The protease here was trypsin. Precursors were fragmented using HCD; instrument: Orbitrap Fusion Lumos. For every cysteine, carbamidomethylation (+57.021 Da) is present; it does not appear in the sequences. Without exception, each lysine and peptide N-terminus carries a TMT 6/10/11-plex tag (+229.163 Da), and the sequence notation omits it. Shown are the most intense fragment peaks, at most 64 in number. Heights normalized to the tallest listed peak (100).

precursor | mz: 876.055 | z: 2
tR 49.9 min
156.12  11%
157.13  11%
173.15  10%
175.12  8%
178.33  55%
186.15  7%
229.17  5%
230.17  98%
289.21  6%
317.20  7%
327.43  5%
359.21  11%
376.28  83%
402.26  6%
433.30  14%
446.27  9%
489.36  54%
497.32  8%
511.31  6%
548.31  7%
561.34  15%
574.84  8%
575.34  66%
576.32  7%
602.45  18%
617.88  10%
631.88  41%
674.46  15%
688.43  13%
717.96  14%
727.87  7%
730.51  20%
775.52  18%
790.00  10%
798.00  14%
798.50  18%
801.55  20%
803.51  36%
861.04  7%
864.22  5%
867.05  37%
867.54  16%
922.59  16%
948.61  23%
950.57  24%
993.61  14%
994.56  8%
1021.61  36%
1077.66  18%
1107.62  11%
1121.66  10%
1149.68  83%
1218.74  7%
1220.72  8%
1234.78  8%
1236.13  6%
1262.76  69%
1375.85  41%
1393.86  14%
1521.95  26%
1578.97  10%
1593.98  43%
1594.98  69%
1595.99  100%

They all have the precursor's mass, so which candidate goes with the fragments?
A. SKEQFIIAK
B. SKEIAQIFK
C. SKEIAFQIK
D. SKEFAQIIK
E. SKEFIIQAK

Answer: D

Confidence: 0.99
Ion assignments: y(1) (376.28), y(2) (489.36), y(3) (602.45), y(4) (730.51), y(5) (801.55), y(6) (948.61), y(7) (1077.66), y(8)(2+) (717.96), b(1) (317.20), b(2) (674.46), b(3) (803.51), b(4) (950.57), b(5) (1021.61), b(5)(2+) (511.31), b(6) (1149.68), b(6)(2+) (575.34), b(7) (1262.76), b(7)(2+) (631.88), b(8) (1375.85), b(8)(2+) (688.43), a(1) (289.21), a(3) (775.52), a(4) (922.59), prec-H2O(2+) (867.05), prec-NH3(2+) (867.54), cleaved tag (230.17)